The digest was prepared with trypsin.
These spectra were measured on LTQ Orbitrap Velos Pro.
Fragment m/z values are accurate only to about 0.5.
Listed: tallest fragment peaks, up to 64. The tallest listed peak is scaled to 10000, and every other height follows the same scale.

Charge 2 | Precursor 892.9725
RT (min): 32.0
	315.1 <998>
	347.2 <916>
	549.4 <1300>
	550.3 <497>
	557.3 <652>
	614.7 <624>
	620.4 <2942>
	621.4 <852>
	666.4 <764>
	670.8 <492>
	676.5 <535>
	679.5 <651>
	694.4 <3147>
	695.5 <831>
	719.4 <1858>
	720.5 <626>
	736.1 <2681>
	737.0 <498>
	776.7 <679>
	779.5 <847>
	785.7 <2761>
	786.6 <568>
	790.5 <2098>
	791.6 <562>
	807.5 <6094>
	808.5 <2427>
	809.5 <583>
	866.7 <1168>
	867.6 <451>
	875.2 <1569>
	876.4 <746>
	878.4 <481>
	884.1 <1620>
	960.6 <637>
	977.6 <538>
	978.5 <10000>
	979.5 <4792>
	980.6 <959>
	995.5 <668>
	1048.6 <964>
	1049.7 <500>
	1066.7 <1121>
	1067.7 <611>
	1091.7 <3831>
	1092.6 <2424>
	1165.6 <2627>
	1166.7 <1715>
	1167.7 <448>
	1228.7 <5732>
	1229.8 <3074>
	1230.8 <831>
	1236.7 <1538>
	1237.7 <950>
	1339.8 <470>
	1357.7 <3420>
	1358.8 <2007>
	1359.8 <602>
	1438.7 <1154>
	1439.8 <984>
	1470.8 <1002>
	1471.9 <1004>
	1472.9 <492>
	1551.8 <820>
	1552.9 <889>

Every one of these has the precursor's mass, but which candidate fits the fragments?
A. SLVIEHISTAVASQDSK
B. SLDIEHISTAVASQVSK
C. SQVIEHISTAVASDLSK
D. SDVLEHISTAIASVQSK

Which one? C, SQVIEHISTAVASDLSK. Matched b and y ions by option: 4 for A, 9 for B, 25 for C and 6 for D.

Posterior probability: 0.99
Labelled peaks:
978.5	y10
807.5	b7
1228.7	y12
979.5	y10 iso1
1091.7	y11
1357.7	y13
694.4	b6
1229.8	y12 iso1
620.4	y6
785.7	y15²⁺
736.1	y14²⁺
1165.6	b11
808.5	b7 iso1
1092.6	y11 iso1
790.5	y8 or b7-NH3
1358.8	y13 iso1
719.4	y7
1166.7	b11 iso1
884.1	p-H2O²⁺
1236.7	b12
549.4	y5
1438.7	b14
1066.7	b10
1471.9	y14 iso1
1470.8	y14
315.1	b3
1439.8	b14 iso1
1048.6	b10-H2O
1237.7	b12 iso1
347.2	y3
1552.9	y15-NH3
621.4	y6 iso1
779.5	a7
695.5	b6 iso1
1551.8	b15
666.4	a6
995.5	b9
557.3	b5
679.5	y13²⁺
960.6	y10-H2O
720.5	y7 iso1
1067.7	b10 iso1
977.6	b9-H2O
676.5	b6-H2O
550.3	y5 iso1
1339.8	y13-H2O